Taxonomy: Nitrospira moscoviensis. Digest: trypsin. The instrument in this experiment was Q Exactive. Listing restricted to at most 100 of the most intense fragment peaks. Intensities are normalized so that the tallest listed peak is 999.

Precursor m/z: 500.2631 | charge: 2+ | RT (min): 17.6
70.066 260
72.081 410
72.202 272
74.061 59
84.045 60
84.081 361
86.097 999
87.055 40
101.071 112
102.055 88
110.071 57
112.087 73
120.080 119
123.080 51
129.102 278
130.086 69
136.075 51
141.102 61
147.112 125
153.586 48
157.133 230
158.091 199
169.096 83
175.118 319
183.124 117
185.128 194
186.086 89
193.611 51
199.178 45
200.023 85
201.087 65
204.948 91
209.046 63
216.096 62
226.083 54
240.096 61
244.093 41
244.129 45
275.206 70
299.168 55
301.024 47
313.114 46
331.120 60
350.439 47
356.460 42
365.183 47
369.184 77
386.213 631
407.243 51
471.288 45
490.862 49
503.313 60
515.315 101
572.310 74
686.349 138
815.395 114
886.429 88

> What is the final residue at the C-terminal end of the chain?
R (arginine).

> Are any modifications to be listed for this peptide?
No modification to report.

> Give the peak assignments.
175.118 -> y1 +R; 386.213 -> y4 +PGG; 572.310 -> y6 +SV; 686.349 -> y7 +N; 815.395 -> y8 +E; 886.429 -> y9 +A; 185.128 -> b2 +IA; 158.091 -> y1-NH3; 369.184 -> y4-NH3; 157.133 -> a2; 201.087 -> internal AE; 216.096 -> internal EN-CO; 226.083 -> internal EN-H2O; 244.093 -> internal EN; 313.114 -> internal ENS-H2O; 331.120 -> internal ENS; 70.066 -> P immonium; 72.081 -> V immonium; 84.045 -> E-H2O immonium; 86.097 -> L/I immonium; 87.055 -> N immonium; 102.055 -> E immonium; 112.087 -> R-NH3 immonium

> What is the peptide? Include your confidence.
IAENSVPGGR - 0.99

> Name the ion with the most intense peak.
The identity of the m/z 86.097 peak is L/I immonium: the immonium ion of leucine or isoleucine.